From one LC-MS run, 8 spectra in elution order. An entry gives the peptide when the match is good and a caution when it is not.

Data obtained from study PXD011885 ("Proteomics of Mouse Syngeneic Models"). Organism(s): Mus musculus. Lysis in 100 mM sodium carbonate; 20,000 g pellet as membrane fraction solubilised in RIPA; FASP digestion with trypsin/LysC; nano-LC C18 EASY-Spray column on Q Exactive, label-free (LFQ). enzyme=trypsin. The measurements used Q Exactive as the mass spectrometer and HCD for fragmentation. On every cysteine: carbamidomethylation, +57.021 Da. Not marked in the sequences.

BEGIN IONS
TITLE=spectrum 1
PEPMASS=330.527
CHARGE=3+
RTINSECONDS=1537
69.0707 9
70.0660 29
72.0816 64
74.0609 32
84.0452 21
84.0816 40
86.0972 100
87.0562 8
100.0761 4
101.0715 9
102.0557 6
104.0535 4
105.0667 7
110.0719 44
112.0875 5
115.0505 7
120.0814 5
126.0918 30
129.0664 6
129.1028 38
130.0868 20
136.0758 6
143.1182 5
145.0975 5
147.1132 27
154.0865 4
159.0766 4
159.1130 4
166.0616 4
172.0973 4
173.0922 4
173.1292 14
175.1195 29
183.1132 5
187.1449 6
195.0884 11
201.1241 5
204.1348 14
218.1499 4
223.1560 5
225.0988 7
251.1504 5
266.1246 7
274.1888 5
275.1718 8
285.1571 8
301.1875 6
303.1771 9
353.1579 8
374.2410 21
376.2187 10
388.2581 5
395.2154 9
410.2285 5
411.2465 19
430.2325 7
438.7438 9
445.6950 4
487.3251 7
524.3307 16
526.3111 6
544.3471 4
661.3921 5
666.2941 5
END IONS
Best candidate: ITNHIHVR, 90%; alternatively KMWGVLQK, 10%
Different peptides fit this precursor.
Chemical formula: C43H72N16O11
Observed mass: 988.559 Da
Fragment assignments (best match):
- 86.10: imm. L/I
- 72.08: imm. V
- 110.07: imm. H
- 74.06: imm. T
- 175.12: y1
- 411.25: y3
- 524.33: y4
- 438.74: y7++
- 87.06: imm. N
- 353.16: internal-TNH
- 430.23: y7-NH3++
- 301.19: a3
- 187.14: a2
- 112.09: imm. R-NH3
- 661.39: y5
- 274.19: y2

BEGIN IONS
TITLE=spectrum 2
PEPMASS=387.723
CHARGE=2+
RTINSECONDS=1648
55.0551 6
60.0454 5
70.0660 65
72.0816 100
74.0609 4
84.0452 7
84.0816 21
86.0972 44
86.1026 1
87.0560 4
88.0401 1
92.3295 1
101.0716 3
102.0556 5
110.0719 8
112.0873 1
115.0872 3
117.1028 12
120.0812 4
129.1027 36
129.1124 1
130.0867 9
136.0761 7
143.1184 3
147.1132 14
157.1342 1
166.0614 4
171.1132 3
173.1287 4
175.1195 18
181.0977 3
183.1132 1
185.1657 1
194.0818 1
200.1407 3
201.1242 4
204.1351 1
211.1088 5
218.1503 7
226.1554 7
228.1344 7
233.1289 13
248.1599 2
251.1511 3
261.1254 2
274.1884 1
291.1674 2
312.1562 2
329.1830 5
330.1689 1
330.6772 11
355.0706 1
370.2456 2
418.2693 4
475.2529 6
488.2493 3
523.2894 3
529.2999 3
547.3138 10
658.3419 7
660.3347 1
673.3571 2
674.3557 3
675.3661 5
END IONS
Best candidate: VQESLAK, 98%
Chemical formula: C33H59N9O12
Protein: Antigen peptide transporter 1 (Tap1, P21958)
Location: 332-338
Organism: Mus musculus
Observed mass: 773.431 Da
Fragment assignments:
- 72.08: imm. V
- 86.10: imm. L/I
- 129.10: y1-H2O
- 84.08: imm. K-NH3
- 147.11: y1
- 547.31: y5
- 130.09: y1-NH3
- 218.15: y2
- 658.34: y6-NH3
- 84.05: imm. E-H2O
- 228.13: b2
- 329.18: a3
- 102.06: imm. E
- 211.11: b2-NH3
- 675.37: y6
- 60.05: imm. S
- 418.27: y4
- 201.12: y2-NH3
- 101.07: imm. Q
- 200.14: a2
- 529.30: y5-H2O
- 312.16: internal-ESL-H2O
- 330.17: internal-ESL

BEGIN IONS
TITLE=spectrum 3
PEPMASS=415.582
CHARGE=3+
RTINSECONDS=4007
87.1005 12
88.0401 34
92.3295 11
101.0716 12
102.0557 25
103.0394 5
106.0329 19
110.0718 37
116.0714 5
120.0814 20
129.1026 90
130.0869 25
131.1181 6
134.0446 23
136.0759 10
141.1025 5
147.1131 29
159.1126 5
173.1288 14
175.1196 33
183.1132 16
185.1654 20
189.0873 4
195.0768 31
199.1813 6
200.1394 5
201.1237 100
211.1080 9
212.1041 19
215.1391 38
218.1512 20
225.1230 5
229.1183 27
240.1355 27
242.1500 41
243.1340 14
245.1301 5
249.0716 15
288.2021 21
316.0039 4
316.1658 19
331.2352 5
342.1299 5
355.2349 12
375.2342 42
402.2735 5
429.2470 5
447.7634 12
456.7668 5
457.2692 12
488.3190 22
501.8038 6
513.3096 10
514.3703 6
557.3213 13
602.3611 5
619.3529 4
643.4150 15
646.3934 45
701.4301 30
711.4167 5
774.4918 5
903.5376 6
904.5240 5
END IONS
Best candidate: IEVEKPFAIAK, 99%
Chemical formula: C59H97N13O16
Protein: Peptidyl-prolyl cis-trans isomerase B (Ppib, P24369)
Location: 205-215
Organism: Mus musculus
Observed mass: 1243.724 Da
Fragment assignments:
- 201.12: y2-NH3
- 129.10: y1-H2O
- 646.39: y6
- 215.14: a2
- 147.11: y1
- 130.09: y1-NH3
- 102.06: imm. E
- 120.08: imm. F
- 218.15: y2
- 316.17: internal-PFA
- 243.13: b2
- 557.32: y10-H2O++
- 501.80: y9++
- 903.54: y8
- 200.14: y2-H2O
- 225.12: b2-H2O
- 774.49: y7
- 331.24: y3
- 402.27: y4

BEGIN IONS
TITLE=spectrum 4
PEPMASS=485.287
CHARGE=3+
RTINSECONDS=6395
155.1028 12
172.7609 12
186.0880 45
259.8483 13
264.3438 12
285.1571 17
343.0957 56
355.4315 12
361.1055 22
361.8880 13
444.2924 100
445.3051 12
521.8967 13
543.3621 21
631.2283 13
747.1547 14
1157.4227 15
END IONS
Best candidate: GQVLGEVDLVGIVR, 90%
Chemical formula: C64H112N18O20
Protein: Surfeit locus protein 1 (Surf1, P09925)
Location: 201-214
Organism: Mus musculus
Observed mass: 1452.839 Da
Fragment assignments:
- 444.29: y4
- 186.09: b2
- 543.36: y5
- 285.16: b3

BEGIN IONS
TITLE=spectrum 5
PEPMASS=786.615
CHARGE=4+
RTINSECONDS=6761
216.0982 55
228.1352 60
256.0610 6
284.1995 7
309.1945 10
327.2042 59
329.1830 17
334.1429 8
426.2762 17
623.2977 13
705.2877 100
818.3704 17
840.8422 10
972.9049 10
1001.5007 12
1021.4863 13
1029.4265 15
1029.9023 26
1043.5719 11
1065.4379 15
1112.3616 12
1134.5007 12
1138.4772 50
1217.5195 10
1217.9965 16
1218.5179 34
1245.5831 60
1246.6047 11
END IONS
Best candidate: NLVVVGQSAFADFDGDGHMDHLLPGCEDK, 90%
Chemical formula: C135H203N37O46S2
Protein: T-cell immunomodulatory protein (Itfg1, Q99KW9)
Location: 253-281
Organism: Mus musculus
Observed mass: 3142.431 Da
Fragment assignments:
- 705.29: y6
- 228.14: b2
- 327.20: b3
- 216.10: internal-QS
- 1138.48: y20++
- 426.28: b4
- 818.37: y7
- 1029.43: y18++
- 309.19: b3-H2O
- 1217.52: y22++
- 334.14: internal-FAD

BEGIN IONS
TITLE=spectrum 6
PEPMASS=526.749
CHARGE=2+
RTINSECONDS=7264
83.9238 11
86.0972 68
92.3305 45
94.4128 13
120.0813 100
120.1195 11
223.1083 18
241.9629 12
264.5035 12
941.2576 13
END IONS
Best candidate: TATPWCIFG, 60%
Observed mass: 1051.483 Da
Fragment assignments:
- 120.08: imm. F
- 86.10: imm. L/I
- 223.11: y2

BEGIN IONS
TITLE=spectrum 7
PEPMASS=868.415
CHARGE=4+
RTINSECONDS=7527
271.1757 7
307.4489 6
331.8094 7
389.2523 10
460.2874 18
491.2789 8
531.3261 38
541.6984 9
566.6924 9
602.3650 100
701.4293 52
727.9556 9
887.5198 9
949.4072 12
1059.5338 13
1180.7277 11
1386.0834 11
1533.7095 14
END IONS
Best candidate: GGADMFVENMPGFPDNIRPSSSGGYWVAAATIR, 60%
Observed mass: 3469.631 Da
Fragment assignments:
- 602.37: y6
- 701.43: y7
- 531.33: y5
- 460.29: y4
- 1059.53: y20++
- 389.25: y3
- 887.52: y8
- 271.18: y2-NH3

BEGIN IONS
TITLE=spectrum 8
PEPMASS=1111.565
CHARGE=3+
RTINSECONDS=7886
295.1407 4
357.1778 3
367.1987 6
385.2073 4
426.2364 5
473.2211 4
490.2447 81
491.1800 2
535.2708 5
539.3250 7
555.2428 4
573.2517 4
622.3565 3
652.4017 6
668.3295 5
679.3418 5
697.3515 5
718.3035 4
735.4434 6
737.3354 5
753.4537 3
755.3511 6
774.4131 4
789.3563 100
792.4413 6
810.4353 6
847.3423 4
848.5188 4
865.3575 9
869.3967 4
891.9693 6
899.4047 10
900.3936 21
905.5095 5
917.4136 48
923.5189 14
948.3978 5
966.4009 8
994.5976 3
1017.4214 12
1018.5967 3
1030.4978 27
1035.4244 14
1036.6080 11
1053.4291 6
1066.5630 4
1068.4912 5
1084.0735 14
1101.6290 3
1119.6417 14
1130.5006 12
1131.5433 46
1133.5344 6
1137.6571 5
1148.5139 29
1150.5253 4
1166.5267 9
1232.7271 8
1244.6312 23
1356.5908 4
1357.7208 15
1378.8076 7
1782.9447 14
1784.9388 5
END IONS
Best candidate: LDQESYETSIPVSTPAGSLLLTIQPSDPMSR, 90%
Chemical formula: C144H234N36O52S
Protein: Cadherin-16 (Cdh16, O88338)
Location: 566-596
Organism: Mus musculus
Observed mass: 3331.673 Da
Fragment assignments:
- 789.36: y7
- 490.24: y4
- 917.41: y8
- 1131.54: y10
- 1148.51: b10-H2O
- 1030.50: y9
- 1244.63: y11
- 900.39: y8-NH3
- 1357.72: y12
- 1782.94: y17
- 1035.42: b9-H2O
- 1084.07: y21++
- 899.40: y8-H2O
- 1166.53: b10
- 865.36: b7
- 966.40: b8
- 891.97: y17++
- 1053.43: b9
- 948.40: b8-H2O
- 426.24: internal-IQPS
- 573.25: b5
- 718.30: b6-H2O
- 385.21: internal-PVST
- 555.24: b5-H2O
- 847.34: b7-H2O
- 473.22: y4-NH3
- 357.18: b3